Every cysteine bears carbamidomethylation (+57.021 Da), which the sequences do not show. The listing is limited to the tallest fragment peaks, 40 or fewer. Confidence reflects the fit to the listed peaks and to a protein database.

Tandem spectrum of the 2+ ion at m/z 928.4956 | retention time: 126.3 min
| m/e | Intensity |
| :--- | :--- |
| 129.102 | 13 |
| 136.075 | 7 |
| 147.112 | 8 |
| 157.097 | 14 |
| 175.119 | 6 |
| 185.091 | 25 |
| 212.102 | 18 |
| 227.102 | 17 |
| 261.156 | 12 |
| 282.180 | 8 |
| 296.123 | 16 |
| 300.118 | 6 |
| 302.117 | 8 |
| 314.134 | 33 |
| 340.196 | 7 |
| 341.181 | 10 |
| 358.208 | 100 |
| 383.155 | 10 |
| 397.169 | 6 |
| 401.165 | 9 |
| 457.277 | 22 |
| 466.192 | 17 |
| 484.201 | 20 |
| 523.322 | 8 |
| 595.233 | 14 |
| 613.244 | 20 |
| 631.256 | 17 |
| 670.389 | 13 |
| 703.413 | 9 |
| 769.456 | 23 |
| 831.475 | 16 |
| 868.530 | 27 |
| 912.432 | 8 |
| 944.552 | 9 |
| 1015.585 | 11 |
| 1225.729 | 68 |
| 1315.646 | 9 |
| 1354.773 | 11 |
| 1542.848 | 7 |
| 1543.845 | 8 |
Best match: SPESTEPLALGAFVVPNK (near certain, 99%)
Modifications: none; Precursor mass error: +2.1 ppm; Matched intensity: 80%; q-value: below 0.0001; Source protein: Nuclease EXOG, mitochondrial (Exog, Q8C163); Organism: Mus musculus; Residues the ladder does not order: S1-P2, P7-L8, G11-A12, F13-V14
Assigned peaks: y(1)-H2O = 129.102, y(1) = 147.112, a(2) = 157.097, b(2) = 185.091, int. PN = 212.102, int. PE = 227.102, y(2) = 261.156, int. PLA = 282.180, b(3)-H2O = 296.123, b(3) = 314.134, y(3)-H2O = 340.196, y(3)-NH3 = 341.181, y(3) = 358.208, b(4)-H2O = 383.155, b(4) = 401.165, y(4) = 457.277, b(5)-H2O = 484.201, int. PLALGA = 523.322, b(6)-H2O = 613.244, b(6) = 631.256, y(6) = 703.413, y(8) = 831.475, b(9) = 912.432, y(9) = 944.552, y(10) = 1015.585, y(12) = 1225.729, y(13) = 1354.773, y(15) = 1542.848, y(15) 13C = 1543.845

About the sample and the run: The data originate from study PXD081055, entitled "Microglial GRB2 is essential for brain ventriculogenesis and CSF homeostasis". Species sampled: Mus musculus. Sample conditions: material: whole brain; genotype: wild type (Grb2 fl/fl control). Protease used: trypsin. Run on Q Exactive Plus, fragmented with HCD.